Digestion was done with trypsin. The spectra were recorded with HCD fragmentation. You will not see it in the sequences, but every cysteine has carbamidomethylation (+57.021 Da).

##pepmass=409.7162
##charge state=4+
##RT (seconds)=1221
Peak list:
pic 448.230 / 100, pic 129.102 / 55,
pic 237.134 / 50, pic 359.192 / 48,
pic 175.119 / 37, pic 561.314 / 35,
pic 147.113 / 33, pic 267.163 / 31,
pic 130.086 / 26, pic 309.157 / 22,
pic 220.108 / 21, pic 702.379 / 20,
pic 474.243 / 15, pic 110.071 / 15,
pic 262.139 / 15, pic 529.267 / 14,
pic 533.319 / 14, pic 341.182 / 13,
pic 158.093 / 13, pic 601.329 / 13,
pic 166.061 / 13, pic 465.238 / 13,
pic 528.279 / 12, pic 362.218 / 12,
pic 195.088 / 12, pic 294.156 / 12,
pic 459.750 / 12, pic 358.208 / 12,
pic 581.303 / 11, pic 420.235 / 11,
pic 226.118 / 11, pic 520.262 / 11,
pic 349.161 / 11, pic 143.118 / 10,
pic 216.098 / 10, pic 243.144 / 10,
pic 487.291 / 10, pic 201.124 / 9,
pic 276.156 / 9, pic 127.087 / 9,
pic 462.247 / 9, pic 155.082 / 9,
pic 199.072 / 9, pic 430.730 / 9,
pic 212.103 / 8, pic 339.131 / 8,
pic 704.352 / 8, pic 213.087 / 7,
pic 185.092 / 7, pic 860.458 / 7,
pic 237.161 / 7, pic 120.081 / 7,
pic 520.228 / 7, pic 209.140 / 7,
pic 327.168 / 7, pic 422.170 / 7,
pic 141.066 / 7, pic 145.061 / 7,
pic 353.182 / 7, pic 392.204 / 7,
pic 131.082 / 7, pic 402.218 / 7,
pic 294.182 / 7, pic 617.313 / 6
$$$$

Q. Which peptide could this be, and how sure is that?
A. VHGPGIQSGTTNKPN(+0.98)K [98%]

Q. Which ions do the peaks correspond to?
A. 448.23 -> b5 | 129.10 -> y1-H2O | 237.13 -> b2 | 359.19 -> y3 | 561.31 -> b6 | 147.11 -> y1 | 130.09 -> y1-NH3 | 702.38 -> y6 | 474.24 -> y9^2+ | 110.07 -> immonium H | 262.14 -> y2 | 529.27 -> y10-H2O^2+ | 533.32 -> a6 | 341.18 -> y3-H2O | 601.33 -> y5 | 465.24 -> y9-H2O^2+ | 195.09 -> int. HG | 294.16 -> b3 | 420.24 -> a5 | 349.16 -> int. HGPG | 216.10 -> int. QS | 243.14 -> int. NK | 487.29 -> y4 | 127.09 -> int. GP-CO | 155.08 -> int. GP | 430.73 -> y8^2+ | 212.10 -> int. GPG | 213.09 -> int. PN(+0.98) | 185.09 -> int. PN(+0.98)-CO | 209.14 -> a2 | 145.06 -> int. SG | 402.22 -> y7^2+